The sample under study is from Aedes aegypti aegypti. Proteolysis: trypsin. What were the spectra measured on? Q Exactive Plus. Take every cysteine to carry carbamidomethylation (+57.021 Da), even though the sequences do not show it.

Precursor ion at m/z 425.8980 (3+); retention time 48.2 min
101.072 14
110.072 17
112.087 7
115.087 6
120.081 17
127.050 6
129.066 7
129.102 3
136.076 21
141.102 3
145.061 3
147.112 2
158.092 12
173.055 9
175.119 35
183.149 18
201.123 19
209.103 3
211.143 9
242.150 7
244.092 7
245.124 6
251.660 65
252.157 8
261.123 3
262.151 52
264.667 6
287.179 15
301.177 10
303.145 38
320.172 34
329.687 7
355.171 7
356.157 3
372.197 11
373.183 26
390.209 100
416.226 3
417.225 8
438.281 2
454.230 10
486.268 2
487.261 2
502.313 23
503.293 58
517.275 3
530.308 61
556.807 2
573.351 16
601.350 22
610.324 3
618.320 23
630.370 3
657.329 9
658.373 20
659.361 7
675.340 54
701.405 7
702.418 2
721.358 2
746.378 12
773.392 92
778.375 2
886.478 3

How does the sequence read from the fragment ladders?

Precursor m/z = 425.8980, charge = 3+, neutral mass = 1274.672 Da.

Reading the y ions from the C-terminus, with water plus a proton (19.018) as the start:
y1 175.119: +156.101 = R
y2 262.151: +87.032 = S
y3 390.209: +128.058 = Q
y4 503.293: +113.084 = L/I
y5 618.320: +115.027 = D
y6 675.340: +57.020 = G
y7 746.378: +71.038 = A
Between the last y ion and the whole peptide (MH+): 529.30 = residues not identified by this step

The b ions, taken from the N-terminus, build up from a proton (1.007):
b2 320.172: +319.165 = a gap that may be R + Y (this step gives no order)
b3 417.225: +97.053 = P
b4 530.308: +113.083 = L/I
b5 601.350: +71.042 = A
b6 658.373: +57.023 = G
b7 773.392: +115.019 = D
b8 886.478: +113.086 = L/I
Whole peptide (MH+, less water) minus the last b ion: 371.19 = residues not identified by this step

Partial sequence: (319.165 Da)PLAGDLQSR. Read L as L or I.

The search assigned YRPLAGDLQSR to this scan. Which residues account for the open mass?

- YR: calculated 319.164, observed 319.165
Peptide mass: 1274.673 Da (calculated).

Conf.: 0.99
Fragment ions:
y1 175.119
y2 262.151
y3 390.209
y4 503.293
y5 618.320
y6 675.340
y7 746.378
y10++ 556.807
b2 320.172
b3 417.225
b4 530.308
b5 601.350
b5++ 301.177
b6 658.373
b6++ 329.687
b7 773.392
b8 886.478
y1-NH3 158.092
y2-NH3 245.124
y3-H2O 372.197
y3-NH3 373.183
y4-NH3 486.268
y6-H2O 657.329
b2-NH3 303.145
a4 502.313
a5 573.351
a6 630.370
internal AG 129.066
internal GD-CO 145.061
internal GD 173.055
internal PL-CO 183.149
internal PL 211.143
internal LQ 242.150
internal AGD 244.092
internal RPLA 438.281
internal PLAGD 454.230
imm Q 101.072
imm R-NH3 112.087
imm Y 136.076